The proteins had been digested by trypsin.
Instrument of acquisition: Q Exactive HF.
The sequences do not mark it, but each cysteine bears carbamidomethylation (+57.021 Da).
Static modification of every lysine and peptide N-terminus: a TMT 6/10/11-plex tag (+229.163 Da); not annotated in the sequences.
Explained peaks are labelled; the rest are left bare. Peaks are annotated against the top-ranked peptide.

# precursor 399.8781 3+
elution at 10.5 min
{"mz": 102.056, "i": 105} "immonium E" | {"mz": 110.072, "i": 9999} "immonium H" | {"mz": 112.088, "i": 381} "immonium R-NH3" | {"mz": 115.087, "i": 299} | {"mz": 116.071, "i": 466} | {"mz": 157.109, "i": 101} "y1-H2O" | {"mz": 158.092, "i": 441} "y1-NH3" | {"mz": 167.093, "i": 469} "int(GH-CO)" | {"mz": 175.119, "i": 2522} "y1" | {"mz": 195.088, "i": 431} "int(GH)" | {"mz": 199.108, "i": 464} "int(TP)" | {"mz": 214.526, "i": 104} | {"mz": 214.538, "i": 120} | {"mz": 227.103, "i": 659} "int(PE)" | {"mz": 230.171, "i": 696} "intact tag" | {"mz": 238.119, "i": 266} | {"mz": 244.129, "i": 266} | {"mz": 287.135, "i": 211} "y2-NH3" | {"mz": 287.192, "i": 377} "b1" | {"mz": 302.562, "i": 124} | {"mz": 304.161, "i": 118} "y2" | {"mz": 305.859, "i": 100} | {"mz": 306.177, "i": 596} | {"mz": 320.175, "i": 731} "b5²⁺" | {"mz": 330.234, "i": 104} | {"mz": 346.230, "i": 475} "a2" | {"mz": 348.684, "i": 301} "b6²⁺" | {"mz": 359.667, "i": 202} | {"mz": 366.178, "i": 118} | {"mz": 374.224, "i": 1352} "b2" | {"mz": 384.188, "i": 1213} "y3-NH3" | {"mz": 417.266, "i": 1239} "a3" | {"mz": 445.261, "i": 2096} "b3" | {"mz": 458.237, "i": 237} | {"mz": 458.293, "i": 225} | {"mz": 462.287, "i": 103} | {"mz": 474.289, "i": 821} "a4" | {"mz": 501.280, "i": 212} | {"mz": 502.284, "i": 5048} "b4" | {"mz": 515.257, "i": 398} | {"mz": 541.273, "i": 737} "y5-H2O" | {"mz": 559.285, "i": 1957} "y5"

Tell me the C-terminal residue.
Residue: arginine (R).

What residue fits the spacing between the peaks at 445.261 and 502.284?
Here the gap is 57.023, a match for glycine (G) with its residue mass of 57.021.

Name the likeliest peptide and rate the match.
GSAGHGTPER (prob. 0.99)

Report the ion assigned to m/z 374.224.
At m/z 374.224: b2, corresponding to the first 2 residues (GS), charge 1+.

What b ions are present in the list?
b1, b2, b3, b4, b5 and b6.

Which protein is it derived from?
Xin actin-binding repeat-containing protein 1 (Xirp1, O70373), residues 761 to 770.

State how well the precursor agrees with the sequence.
Compared with the calculated m/z (399.8773), the error amounts to +2.0 ppm.